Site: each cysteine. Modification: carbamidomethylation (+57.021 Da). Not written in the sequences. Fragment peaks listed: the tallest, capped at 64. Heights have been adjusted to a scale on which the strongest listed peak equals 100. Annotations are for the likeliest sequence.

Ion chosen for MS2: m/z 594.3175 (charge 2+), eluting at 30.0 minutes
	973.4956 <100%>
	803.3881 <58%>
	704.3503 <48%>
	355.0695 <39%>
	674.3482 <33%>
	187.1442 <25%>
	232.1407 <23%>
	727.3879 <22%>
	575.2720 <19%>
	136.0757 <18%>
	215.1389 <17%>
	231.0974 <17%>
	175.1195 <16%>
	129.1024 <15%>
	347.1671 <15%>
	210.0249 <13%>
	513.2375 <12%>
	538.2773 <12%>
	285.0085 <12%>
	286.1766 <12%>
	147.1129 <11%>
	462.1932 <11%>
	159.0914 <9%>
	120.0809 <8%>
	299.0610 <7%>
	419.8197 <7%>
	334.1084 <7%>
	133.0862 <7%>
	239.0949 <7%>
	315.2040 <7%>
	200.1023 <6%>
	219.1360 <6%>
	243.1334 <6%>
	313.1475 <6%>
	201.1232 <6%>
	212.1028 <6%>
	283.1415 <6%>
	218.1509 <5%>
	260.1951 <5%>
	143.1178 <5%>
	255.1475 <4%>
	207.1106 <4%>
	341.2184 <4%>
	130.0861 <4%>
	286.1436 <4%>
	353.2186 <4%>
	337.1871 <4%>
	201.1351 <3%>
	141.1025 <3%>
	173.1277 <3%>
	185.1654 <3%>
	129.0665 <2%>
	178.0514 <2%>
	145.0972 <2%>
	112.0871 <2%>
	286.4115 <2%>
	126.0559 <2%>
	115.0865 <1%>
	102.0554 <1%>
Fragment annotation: y1 +R 175.1195; y2 +G 232.1407; y3 +N[Deamidated] 347.1671; y4 +D 462.1932; y5 +L 575.2720; y6 +V 674.3482; y7 +E 803.3881; y9 +AV 973.4956; b2 +TI 215.1389; b3 +A 286.1766; a2 187.1442; imm. E 102.0554; imm. R-NH3 112.0871
Peptide: TIAVEVLDN[Deamidated]GR
Confidence: very strong, 99%
Modified residues: deamidation on N9
Error: +0.9 ppm
Explained intensity: 46%
Precursor neutral mass: 1186.620 Da
Order not shown by the fragments: T1-I2

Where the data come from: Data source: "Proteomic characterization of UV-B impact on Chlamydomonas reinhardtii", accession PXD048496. Origin (species): Chlamydomonas reinhardtii. Sample conditions: material: cells, membrane-enriched pellet; treatment: control (UV-B blocked); time: 16 h; medium: High Salt Medium. Cleaved with trypsin. Analysis was carried out on Q Exactive HF.